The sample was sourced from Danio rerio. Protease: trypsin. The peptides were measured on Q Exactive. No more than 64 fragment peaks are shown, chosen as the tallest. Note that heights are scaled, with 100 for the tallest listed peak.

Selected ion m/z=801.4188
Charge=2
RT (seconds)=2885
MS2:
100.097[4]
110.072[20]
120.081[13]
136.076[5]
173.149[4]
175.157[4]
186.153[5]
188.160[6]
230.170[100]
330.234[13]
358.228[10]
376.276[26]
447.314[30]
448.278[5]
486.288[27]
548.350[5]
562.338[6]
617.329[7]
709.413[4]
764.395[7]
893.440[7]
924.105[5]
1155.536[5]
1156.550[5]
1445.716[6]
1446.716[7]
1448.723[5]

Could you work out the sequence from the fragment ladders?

The precursor at m/z 801.4188 with charge 2+ has a neutral mass of 1600.823 Da.

y series read C-terminus first; origin at water plus a proton (19.018):
y1 376.276: +357.258 = K(+229.16)
y2 447.314: +71.038 = A
y3 562.338: +115.024 = D
y4 709.413: +147.075 = F
Spacing between the final y ion and MH+: 892.42 = an unresolved gap

For the b series, read from the N-terminus and start from a proton (1.007):
b1 358.228: +357.221 = Q with the terminal +229.16
b2 486.288: +128.060 = Q
b3 617.329: +131.041 = M
b4 764.395: +147.066 = F
b5 893.440: +129.045 = E
b7 1155.536: +262.096 = a gap that may be D + F, or M + M (this step gives no order)
Spacing between the final b ion and MH+ minus water: 428.28 = a gap that may be A + K(+229.16) (this step gives no order)

Calculated mass 1600.833 Da; matched peptide (+229.16)-QQMFEFDAK(+229.16).

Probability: 99%
Peak labels:
| m/z | ion |
|---|---|
| 376.276 | y1 |
| 447.314 | y2 |
| 562.338 | y3 |
| 709.413 | y4 |
| 358.228 | b1 |
| 486.288 | b2 |
| 617.329 | b3 |
| 764.395 | b4 |
| 893.440 | b5 |
| 1155.536 | b7 |
| 330.234 | a1 |
| 120.081 | imm(F) |
| 230.170 | whole tag |